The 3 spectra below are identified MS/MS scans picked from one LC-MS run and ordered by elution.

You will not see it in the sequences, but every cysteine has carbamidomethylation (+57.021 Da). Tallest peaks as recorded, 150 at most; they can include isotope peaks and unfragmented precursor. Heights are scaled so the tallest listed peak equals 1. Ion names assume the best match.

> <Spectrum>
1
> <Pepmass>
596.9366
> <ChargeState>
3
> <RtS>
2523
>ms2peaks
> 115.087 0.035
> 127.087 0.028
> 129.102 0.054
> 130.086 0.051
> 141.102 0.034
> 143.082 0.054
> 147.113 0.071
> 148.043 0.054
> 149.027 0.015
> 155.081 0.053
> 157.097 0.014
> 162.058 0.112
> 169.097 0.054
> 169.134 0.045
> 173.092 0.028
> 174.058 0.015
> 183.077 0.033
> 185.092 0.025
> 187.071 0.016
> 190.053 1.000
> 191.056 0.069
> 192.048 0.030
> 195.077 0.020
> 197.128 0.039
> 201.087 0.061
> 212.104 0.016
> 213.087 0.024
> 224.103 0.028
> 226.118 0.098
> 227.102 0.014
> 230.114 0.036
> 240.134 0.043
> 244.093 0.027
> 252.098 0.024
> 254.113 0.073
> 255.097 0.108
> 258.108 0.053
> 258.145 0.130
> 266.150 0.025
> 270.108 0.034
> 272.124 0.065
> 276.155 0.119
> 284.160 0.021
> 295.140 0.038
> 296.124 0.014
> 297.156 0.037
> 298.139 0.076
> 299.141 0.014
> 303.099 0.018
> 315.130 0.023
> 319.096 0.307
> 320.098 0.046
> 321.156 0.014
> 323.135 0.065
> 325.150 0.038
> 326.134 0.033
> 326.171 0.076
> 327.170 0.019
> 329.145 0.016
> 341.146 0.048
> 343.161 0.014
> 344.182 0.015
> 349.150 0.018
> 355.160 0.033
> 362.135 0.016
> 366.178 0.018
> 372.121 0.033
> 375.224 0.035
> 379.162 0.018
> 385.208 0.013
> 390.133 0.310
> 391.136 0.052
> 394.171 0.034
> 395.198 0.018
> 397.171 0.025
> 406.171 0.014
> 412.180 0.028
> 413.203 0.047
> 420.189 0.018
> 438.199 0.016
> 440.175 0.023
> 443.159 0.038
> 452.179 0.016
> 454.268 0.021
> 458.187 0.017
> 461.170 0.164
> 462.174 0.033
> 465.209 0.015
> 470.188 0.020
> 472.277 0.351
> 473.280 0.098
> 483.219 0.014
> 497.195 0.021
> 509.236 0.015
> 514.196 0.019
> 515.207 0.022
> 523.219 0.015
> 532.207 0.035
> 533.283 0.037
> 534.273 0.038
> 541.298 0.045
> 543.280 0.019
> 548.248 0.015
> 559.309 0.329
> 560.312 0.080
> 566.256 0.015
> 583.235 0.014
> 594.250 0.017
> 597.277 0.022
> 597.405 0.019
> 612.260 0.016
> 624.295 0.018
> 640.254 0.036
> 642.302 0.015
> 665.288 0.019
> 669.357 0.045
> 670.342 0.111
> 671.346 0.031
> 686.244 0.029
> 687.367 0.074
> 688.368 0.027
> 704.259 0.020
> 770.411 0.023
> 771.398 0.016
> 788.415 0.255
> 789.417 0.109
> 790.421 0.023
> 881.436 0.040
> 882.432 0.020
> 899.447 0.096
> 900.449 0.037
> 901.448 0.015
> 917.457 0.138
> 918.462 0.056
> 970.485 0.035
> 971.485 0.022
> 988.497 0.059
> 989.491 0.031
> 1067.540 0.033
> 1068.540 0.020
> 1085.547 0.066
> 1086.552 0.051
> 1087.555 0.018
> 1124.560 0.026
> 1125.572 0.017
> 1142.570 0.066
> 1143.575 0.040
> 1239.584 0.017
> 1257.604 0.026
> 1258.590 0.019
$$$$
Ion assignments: 147.113 y1; 276.155 y2; 375.224 y3; 472.277 y4; 559.309 y5; 687.367 y6; 788.415 y7; 917.457 y8; 988.497 y9; 1085.547 y10; 543.280 y10(2+); 1142.570 y11; 1257.604 y12; 190.053 b1; 319.096 b2; 390.133 b3; 461.170 b4; 532.207 b5; 704.259 b7; 129.102 y1-18; 130.086 y1-17; 258.145 y2-18; 454.268 y4-18; 541.298 y5-18; 669.357 y6-18; 670.342 y6-17; 770.411 y7-18; 899.447 y8-18; 970.485 y9-18; 1067.540 y10-18; 534.273 y10-18(2+); 1124.560 y11-18; 1239.584 y12-18; 255.097 b2-64; 326.134 b3-64; 372.121 b3-18; 397.171 b4-64; 443.159 b4-18; 514.196 b5-18; 583.235 b6-64; 640.254 b7-64; 686.244 b7-18; 162.058 a1; 362.135 a3; 115.087 internal AA-28; 127.087 internal GP-28; 141.102 internal PA-28; 143.082 internal AA; 155.081 internal GP; 157.097 internal SP-28; 169.097 internal PA; 169.134 internal PV-28; 173.092 internal EA-28; 183.077 internal EA-18; 185.092 internal SP; 187.071 internal AD; 197.128 internal PV; 201.087 internal EA; 212.104 internal TQ-18; 226.118 internal GPA; 230.114 internal TQ; 244.093 internal ADG; 254.113 internal EAA-18; 258.108 internal AAD; 266.150 internal SPV-18; 270.108 internal DGP; 272.124 internal EAA; 284.160 internal SPV; 298.139 internal PAE; 315.130 internal AADG; 326.171 internal PVE; 329.145 internal AAAD; 341.146 internal ADGP; 343.161 internal EAAA; 355.160 internal GPAE; 413.203 internal SPVE; 191.056 b1+i; 299.141 internal PAE+i; 320.098 b2+i; 391.136 b3+i; 462.174 b4+i; 473.280 y4+i; 560.312 y5+i; 671.346 y6-17+i; 688.368 y6+i; 789.417 y7+i; 790.421 y7+2i; 900.449 y8-18+i; 901.448 y8-18+2i; 918.462 y8+i; 971.485 y9-18+i; 1068.540 y10-18+i; 1086.552 y10+i; 1087.555 y10+2i; 1125.572 y11-18+i; 1143.575 y11+i
Rank 1: [+42.0106]-M[+15.9949]EAAADGPAETQSPVEK
Confidence: high, 99%
Close rivals: none in contention
Intensity explained: 85%; Observed mass: 1787.788 Da

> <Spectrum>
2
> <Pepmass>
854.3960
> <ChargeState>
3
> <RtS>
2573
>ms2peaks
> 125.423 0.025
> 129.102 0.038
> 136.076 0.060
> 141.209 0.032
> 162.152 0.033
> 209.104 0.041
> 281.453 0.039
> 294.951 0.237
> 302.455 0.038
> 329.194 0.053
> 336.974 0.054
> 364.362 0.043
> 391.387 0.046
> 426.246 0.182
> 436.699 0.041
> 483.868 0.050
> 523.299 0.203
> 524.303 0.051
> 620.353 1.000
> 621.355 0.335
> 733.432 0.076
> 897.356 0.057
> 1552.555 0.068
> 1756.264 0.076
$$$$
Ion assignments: 329.194 y3; 426.246 y4; 523.299 y5; 620.353 y6; 733.432 y7; 209.104 b2; 136.076 imm Y; 524.303 y5+i; 621.355 y6+i
Rank 1: HAASYSSDSENQGSYSGVIPPPPGR picked at isotope +1
Confidence: fairly high, 90%
Close rivals: none in contention
Intensity explained: 69%; Observed mass: 2560.166 Da (M+1 peak)

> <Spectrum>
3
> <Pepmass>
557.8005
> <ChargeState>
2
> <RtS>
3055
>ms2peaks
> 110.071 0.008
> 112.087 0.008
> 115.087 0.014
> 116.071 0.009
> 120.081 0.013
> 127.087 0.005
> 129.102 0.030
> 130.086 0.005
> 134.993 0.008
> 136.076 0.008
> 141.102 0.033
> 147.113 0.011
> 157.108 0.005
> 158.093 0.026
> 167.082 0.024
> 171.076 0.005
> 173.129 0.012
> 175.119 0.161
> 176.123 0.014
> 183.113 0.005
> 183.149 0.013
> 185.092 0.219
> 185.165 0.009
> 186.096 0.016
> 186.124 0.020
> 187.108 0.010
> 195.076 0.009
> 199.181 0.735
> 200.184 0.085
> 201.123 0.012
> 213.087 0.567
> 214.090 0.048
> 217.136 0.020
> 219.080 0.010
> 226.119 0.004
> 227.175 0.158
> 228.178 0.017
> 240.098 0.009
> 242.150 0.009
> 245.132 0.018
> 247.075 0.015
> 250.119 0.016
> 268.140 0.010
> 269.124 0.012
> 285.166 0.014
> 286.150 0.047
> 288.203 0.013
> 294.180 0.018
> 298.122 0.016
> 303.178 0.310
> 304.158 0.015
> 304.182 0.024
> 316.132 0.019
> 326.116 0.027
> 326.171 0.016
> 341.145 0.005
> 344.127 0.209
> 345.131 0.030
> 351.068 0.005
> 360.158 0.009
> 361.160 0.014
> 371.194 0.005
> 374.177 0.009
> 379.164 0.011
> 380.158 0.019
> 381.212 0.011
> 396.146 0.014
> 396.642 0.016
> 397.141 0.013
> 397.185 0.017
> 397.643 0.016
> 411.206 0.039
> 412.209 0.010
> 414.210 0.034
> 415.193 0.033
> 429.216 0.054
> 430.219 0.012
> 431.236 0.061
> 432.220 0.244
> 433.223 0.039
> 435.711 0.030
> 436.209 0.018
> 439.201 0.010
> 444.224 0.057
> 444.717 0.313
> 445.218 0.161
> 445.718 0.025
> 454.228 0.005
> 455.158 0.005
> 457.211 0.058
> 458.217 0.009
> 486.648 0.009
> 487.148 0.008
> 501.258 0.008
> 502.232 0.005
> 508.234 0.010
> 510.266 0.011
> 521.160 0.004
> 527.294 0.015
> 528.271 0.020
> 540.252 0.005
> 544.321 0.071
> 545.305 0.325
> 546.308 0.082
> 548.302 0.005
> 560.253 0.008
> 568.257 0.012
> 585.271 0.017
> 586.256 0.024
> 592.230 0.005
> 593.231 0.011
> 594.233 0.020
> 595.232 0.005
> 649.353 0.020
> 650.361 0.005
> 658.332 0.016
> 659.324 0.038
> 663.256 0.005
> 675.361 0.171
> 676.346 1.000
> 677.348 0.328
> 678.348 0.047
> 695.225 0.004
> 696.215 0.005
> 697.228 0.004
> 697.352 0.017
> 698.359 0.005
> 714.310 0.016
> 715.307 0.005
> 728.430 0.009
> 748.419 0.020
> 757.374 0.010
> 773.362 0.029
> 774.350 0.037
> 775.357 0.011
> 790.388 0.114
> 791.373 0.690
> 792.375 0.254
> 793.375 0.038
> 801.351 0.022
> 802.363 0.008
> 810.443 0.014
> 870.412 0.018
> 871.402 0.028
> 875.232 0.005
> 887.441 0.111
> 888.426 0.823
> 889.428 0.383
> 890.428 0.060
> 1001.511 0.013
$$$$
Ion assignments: 175.119 y1; 303.178 y2; 432.220 y3; 545.305 y4; 676.346 y5; 791.373 y6; 888.426 y7; 444.717 y7(2+); 1001.511 y8; 501.258 y8(2+); 227.175 b2; 157.108 y1-18; 158.093 y1-17; 285.166 y2-18; 286.150 y2-17; 414.210 y3-18; 415.193 y3-17; 527.294 y4-18; 659.324 y5-17; 773.362 y6-18; 774.350 y6-17; 870.412 y7-18; 871.402 y7-17; 435.711 y7-18(2+); 199.181 a2; 185.092 internal PD-28; 213.087 internal PD; 217.136 internal ML-28; 219.080 internal DM-28; 245.132 internal ML; 247.075 internal DM; 326.171 internal LPD; 344.127 internal PDM; 360.158 internal DML; 371.194 internal LQ[+0.9840]Q; 374.177 internal MLQ[+0.9840]; 457.211 internal LPDM; 502.232 internal MLQ[+0.9840]Q; 586.256 internal PDMLQ[+0.9840]; 714.310 internal PDMLQ[+0.9840]Q; 112.087 imm R-17; 176.123 y1+i; 186.096 internal PD-28+i; 200.184 a2+i; 214.090 internal PD+i; 228.178 b2+i; 304.182 y2+i; 345.131 internal PDM+i; 433.223 y3+i; 436.209 y7-18(2+)+i; 445.218 y7(2+)+i; 445.718 y7(2+)+2i; 458.217 internal LPDM+i; 546.308 y4+i; 677.348 y5+i; 678.348 y5+2i; 715.307 internal PDMLQ[+0.9840]Q+i; 775.357 y6-17+i; 792.375 y6+i; 793.375 y6+2i; 889.428 y7+i; 890.428 y7+2i
Rank 1: ILPDMLQ[+0.9840]QR
Confidence: high, 98%
Close rivals: none in contention
Intensity explained: 83%; Observed mass: 1113.586 Da

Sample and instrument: Source species: Homo sapiens. Protease for the digest: trypsin. Acquired with HCD fragmentation.